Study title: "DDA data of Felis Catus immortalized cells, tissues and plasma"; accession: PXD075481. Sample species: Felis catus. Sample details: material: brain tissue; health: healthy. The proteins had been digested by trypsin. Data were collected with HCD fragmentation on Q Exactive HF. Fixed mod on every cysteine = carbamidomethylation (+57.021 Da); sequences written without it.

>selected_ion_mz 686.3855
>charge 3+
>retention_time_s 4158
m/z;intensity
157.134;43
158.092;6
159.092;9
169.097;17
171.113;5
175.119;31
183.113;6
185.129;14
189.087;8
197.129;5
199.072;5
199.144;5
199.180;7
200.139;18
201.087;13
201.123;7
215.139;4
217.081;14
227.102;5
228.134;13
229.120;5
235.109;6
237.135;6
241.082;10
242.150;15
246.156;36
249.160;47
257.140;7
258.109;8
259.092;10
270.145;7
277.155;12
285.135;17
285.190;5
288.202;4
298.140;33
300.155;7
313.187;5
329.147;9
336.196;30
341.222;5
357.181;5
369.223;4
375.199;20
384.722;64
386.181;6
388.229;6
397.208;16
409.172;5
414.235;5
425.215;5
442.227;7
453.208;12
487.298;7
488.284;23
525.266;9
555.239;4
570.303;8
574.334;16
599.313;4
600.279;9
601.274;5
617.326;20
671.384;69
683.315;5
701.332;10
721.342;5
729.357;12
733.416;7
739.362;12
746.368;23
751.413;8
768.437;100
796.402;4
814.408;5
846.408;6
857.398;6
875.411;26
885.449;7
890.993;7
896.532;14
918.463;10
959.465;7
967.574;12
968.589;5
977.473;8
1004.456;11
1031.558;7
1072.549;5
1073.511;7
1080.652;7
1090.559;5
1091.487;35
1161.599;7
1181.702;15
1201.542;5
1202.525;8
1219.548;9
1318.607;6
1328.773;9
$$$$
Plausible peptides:
1. LYSEVHFTLAKPPSVVNR: 99%
Modified residues: none | Calculated monoisotopic mass: 2056.1106 Da | Explained intensity: 41% | Bond coverage: 13 of 17 | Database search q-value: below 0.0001 | Observed mass: 2056.135 Da
Labelled peaks:
ion	m/z
y1	175.119
y3	388.229
y4	487.298
y5	574.334
y6	671.384
y6 2+	336.196
y7	768.437
y7 2+	384.722
y8	896.532
y9	967.574
y10	1080.652
y11	1181.702
y12	1328.773
y13 2+	733.416
y16 2+	890.993
b2	277.155
b6	729.357
b8	977.473
b9	1090.559
b10	1161.599
y1-NH3	158.092
y7-NH3	751.413
b8-H2O	959.465
b9-H2O	1072.549
a2	249.160
int HFT	386.181
int SEVH	453.208
Probably mixed in: AIGAEPAEVQSEEEEIEAR/3 at m/z 686.32, with b2 185.129, b3 242.150, y2 246.156, b4 313.187, y3 375.199, b5 442.227, y4 488.284, y5 617.326, b8 739.362, y6 746.368, y7 875.411, y8 1004.456, y9 1091.487, y10 1219.548, y11 1318.607